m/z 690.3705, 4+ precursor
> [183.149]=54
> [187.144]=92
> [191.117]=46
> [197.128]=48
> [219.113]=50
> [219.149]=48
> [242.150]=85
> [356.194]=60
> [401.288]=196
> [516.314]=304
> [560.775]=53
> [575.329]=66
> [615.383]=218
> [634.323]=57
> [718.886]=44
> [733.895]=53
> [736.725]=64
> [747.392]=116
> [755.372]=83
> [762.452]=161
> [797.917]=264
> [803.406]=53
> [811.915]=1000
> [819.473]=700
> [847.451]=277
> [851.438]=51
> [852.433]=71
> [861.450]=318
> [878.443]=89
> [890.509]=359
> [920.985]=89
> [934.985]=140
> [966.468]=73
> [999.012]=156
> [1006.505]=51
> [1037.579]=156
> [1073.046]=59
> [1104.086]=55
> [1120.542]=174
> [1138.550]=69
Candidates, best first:
1. LGANPVPIQIPIGQGEVFAGFVDLIR with a calcium ion in place of two protons (+37.947 Da) (unlocalised) (prob. 40%)
2. none of these (prob. 60%)
Fragment annotation: 819.47 y7; 890.51 b9; 516.31 y4; 615.38 y5; 401.29 y3; 762.45 b8; 1037.58 y9; 999.01 y18++; 934.99 y17++; 878.44 y16++; 242.15 b3; 356.19 b4; 1104.09 y20++; 219.11 int. FA; 197.13 int. PV; 191.12 int. FA-CO

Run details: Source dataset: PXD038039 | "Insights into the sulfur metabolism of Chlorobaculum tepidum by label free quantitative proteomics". Biological source: Chlorobaculum tepidum TLS. enzyme=trypsin. Fragmentation type: HCD.